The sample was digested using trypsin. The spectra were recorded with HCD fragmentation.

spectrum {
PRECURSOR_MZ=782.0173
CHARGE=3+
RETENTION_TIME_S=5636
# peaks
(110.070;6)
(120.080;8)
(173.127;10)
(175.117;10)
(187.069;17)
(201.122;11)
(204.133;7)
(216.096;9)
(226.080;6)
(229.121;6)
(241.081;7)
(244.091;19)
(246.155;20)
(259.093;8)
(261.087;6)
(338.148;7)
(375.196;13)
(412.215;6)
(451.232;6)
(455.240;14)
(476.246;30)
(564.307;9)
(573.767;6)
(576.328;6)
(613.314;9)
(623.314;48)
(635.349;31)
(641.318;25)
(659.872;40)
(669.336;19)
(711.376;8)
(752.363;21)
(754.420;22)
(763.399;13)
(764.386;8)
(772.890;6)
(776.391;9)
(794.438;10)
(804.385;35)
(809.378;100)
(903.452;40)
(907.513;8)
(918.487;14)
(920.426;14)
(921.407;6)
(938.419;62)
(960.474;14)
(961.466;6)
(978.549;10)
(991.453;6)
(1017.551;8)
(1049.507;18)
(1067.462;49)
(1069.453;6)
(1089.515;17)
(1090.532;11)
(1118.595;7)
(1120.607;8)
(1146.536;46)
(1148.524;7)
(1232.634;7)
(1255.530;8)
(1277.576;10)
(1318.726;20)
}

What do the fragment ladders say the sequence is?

The neutral mass calculated from the precursor m/z 782.0173 and charge 3+ is 2343.030 Da.

For the y series, read from the C-terminus and start from water plus a proton (19.018):
y1 175.117: +156.099 = R
y2 246.155: +71.038 = A
y3 375.196: +129.041 = E
y4 476.246: +101.050 = T
y5 623.314: +147.068 = F
y6 752.363: +129.049 = E
y7 809.378: +57.015 = G
y8 938.419: +129.041 = E
y9 1067.462: +129.043 = E
y11 1255.530: +188.068 = a gap consistent with G + M, or S + T
Delta mass, final y ion to intact peptide (MH+): 1088.51 = an open gap

With a proton (1.007) as the starting point, the b ladder from the N-terminus reads:
b(n) 455.240: +454.233 = an open gap
b(n) 641.318: +186.078 = W
b(n) 804.385: +163.067 = Y
b(n) 903.452: +99.067 = V
b(n) 960.474: +57.022 = G
b(n) 1089.515: +129.041 = E
b(n) 1146.536: +57.021 = G
b(n) 1277.576: +131.040 = M

Partial sequence: {454.233}WYVGEGMEEGEFTEAR.

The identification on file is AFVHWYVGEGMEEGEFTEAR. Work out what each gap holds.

454.233 = AFVH (calculated 454.233)
Whole peptide: calculated 2343.027 Da, measured 2343.030.

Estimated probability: 0.99
Annotated peaks: {"110.070": "Imm-H", "120.080": "Imm-F", "175.117": "y1", "187.069": "int(GE)", "226.080": "int(GEG-H2O)", "241.081": "int(EE-H2O)", "244.091": "int(GEG)", "246.155": "y2", "259.093": "int(EE)", "375.196": "y3", "455.240": "b4", "476.246": "y4", "573.767": "b10(2+)", "623.314": "y5", "641.318": "b5", "752.363": "y6", "776.391": "a6", "804.385": "b6", "809.378": "y7", "903.452": "b7", "938.419": "y8", "960.474": "b8", "1067.462": "y9", "1089.515": "b9", "1146.536": "b10", "1255.530": "y11", "1277.576": "b11"}